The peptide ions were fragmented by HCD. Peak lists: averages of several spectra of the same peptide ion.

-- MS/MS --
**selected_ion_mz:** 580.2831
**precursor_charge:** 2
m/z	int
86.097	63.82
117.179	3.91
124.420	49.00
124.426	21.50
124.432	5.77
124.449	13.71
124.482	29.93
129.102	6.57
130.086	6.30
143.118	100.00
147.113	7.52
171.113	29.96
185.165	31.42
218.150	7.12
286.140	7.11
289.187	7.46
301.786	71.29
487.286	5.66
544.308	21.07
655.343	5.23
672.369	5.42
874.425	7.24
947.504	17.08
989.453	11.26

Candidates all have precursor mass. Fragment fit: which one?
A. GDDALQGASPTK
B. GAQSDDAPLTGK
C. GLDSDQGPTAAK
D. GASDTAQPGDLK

Answer: C
In terms of matched b and y ions, the counts are 1 for A, 1 for B, 10 for C and 1 for D.

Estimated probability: 99%
Peaks accounted for: a2 at 143.118, imm L/I at 86.097, b2 at 171.113, y6 at 544.308, y10 at 989.453, y1 at 147.113, y3 at 289.187, y9 at 874.425, y2 at 218.150, b3 at 286.140, y1-H2O at 129.102, y1-NH3 at 130.086, y5 at 487.286, y7 at 672.369, y7-NH3 at 655.343